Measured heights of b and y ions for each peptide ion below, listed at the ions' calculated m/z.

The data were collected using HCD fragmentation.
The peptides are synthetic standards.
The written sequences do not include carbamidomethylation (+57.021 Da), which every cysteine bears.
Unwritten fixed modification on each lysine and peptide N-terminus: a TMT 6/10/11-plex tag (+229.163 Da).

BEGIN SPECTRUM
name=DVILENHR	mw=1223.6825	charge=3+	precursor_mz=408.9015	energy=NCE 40
ProductMz,Rel. Int. [%],Annotation
156.593,2,y2²⁺
175.119,34,y1
213.614,2,y3²⁺
312.178,9,y2
345.197,100,b1
426.221,18,y3
444.266,95,b2
555.263,23,y4
557.350,33,b3
668.347,17,y5
670.434,3,b4
END SPECTRUM

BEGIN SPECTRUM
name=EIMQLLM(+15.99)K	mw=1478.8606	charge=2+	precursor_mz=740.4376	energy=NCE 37
ProductMz,Rel. Int. [%],Annotation
359.213,100,b1
376.276,48,y1
472.297,68,b2
523.311,12,y2
603.337,51,b3
636.395,11,y3
731.396,90,b4
749.479,7,y4
844.480,79,b5
877.538,7,y5
957.564,52,b6
1008.578,6,y6
1104.599,4,b7
1121.662,6,y7
END SPECTRUM

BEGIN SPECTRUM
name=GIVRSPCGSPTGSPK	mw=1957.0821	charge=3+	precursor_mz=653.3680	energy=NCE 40
ProductMz,Rel. Int. [%],Annotation
237.168,8,y2²⁺
280.684,1,y3²⁺
287.192,13,b1
328.226,22,b4²⁺
371.742,6,b5²⁺
376.276,23,y1
400.276,27,b2
408.245,6,y6²⁺
420.269,2,b6²⁺
473.328,100,y2
499.344,24,b3
528.795,6,b8²⁺
560.361,14,y3
572.311,13,b9²⁺
608.813,1,y10²⁺
617.382,36,y4
620.837,2,b10²⁺
655.445,6,b4
671.361,7,b11²⁺
699.872,13,b12²⁺
718.430,23,y5
730.380,4,y12²⁺
742.477,3,b5
743.388,10,b13²⁺
779.914,3,y13²⁺
791.914,2,b14²⁺
815.482,30,y6
836.456,1,y14²⁺
959.536,6,y8
999.561,1,b7
1056.582,2,b8
1119.567,2,y9
1143.614,6,b9
1216.619,5,y10
1303.651,4,y11
1341.715,1,b11
1398.736,2,b12
1459.752,2,y12
1485.768,4,b13
END SPECTRUM

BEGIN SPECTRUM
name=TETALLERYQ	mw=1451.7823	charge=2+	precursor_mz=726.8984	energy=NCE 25
ProductMz,Rel. Int. [%],Annotation
147.076,25,y1
310.140,22,y2
331.218,23,b1
460.260,41,b2
466.241,42,y3
561.308,15,b3
572.332,100,b8²⁺
595.283,11,y4
632.345,21,b4
653.864,83,b9²⁺
745.429,38,b5
821.452,10,y6
892.489,10,y7
987.556,25,b7
993.536,22,y8
END SPECTRUM

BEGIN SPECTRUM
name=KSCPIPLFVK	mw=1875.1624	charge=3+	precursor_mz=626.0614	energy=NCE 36
ProductMz,Rel. Int. [%],Annotation
294.218,2,b1²⁺
337.734,3,b2²⁺
376.276,33,y1
416.778,7,y5²⁺
417.749,64,b3²⁺
466.275,32,b4²⁺
473.320,10,y6²⁺
475.344,21,y2
522.817,89,b5²⁺
571.344,6,b6²⁺
587.428,4,b1
622.413,37,y3
627.886,11,b7²⁺
645.378,3,y9²⁺
674.460,2,b2
701.420,6,b8²⁺
735.497,14,y4
750.954,2,b9²⁺
832.549,100,y5
931.544,2,b4
945.633,2,y6
1042.686,4,y7
1044.628,13,b5
1289.749,1,y9
1401.833,1,b8
END SPECTRUM

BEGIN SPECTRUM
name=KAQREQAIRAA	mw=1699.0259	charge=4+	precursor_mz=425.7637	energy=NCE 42
ProductMz,Rel. Int. [%],Annotation
161.092,32,y2
294.218,74,b1²⁺
317.193,68,y3
329.736,83,b2²⁺
357.894,25,b5³⁺
393.766,100,b3²⁺
400.580,63,b6³⁺
424.259,70,b7³⁺
430.277,99,y4
461.954,45,b8³⁺
501.314,86,y5
521.791,45,y9²⁺
536.337,43,b5²⁺
557.310,52,y10²⁺
600.367,50,b6²⁺
629.373,72,y6
635.885,25,b7²⁺
758.416,37,y7
END SPECTRUM

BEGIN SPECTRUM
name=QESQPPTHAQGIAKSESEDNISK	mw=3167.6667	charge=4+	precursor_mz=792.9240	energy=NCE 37
ProductMz,Rel. Int. [%],Annotation
358.229,10,b1
376.276,16,y1
463.308,37,y2
487.271,18,b2
567.791,37,b8²⁺
574.303,18,b3
576.392,8,y3
603.309,22,b9²⁺
644.695,4,b14³⁺
667.339,18,b10²⁺
673.706,2,b15³⁺
690.435,29,y4
695.849,14,b11²⁺
702.362,100,b4
716.720,4,b16³⁺
724.727,8,y16³⁺
752.391,6,b12²⁺
787.910,2,b13²⁺
790.760,2,y18³⁺
797.938,6,y10²⁺
799.415,6,b5
805.462,10,y5
823.111,20,y19³⁺
827.087,4,b19³⁺
833.457,18,y11²⁺
865.101,6,b20³⁺
889.999,6,y12²⁺
918.509,29,y13²⁺
934.504,2,y6
982.539,27,y14²⁺
997.515,18,b7
1010.055,2,b15²⁺
1018.057,33,y15²⁺
1021.536,8,y7
1086.587,6,y16²⁺
1150.579,2,y8
1185.637,4,y18²⁺
1234.163,2,y19²⁺
1237.611,6,y9
END SPECTRUM

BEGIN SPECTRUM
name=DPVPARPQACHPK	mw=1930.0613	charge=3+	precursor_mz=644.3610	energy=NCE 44
ProductMz,Rel. Int. [%],Annotation
345.197,96,b1
376.276,18,y1
433.258,2,b6²⁺
442.250,15,b2
473.328,100,y2
533.787,7,y7²⁺
541.318,37,b3
581.333,3,b9²⁺
610.387,7,y3
611.837,2,y8²⁺
647.356,6,y9²⁺
661.348,3,b10²⁺
695.882,12,y10²⁺
709.408,5,b5
729.877,3,b11²⁺
745.417,3,y11²⁺
770.418,4,y4
793.943,39,y12²⁺
841.455,3,y5
1066.567,7,y7
END SPECTRUM

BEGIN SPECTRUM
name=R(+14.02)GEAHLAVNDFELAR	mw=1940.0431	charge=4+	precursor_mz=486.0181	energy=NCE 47
ProductMz,Rel. Int. [%],Annotation
175.119,20,y1
246.156,7,y2
265.487,3,b5³⁺
293.679,15,b3²⁺
329.198,15,b4²⁺
359.240,13,y3
397.727,100,b5²⁺
400.287,1,b1
454.269,15,b6²⁺
488.283,12,y4
489.788,8,b7²⁺
586.351,9,b3
635.351,9,y5
657.388,14,b4
750.378,3,y6
794.447,8,b5
864.421,3,y7
END SPECTRUM

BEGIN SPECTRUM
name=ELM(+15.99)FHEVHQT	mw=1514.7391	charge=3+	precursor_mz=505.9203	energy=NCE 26
ProductMz,Rel. Int. [%],Annotation
120.066,4,y1
248.124,20,y2
375.680,8,y6²⁺
385.183,4,y3
452.233,16,b5²⁺
472.297,8,b2
484.251,12,y4
516.755,36,b6²⁺
566.289,40,b7²⁺
613.294,12,y5
619.332,12,b3
634.818,100,b8²⁺
698.848,4,b9²⁺
750.353,4,y6
766.401,8,b4
1131.571,8,b7
END SPECTRUM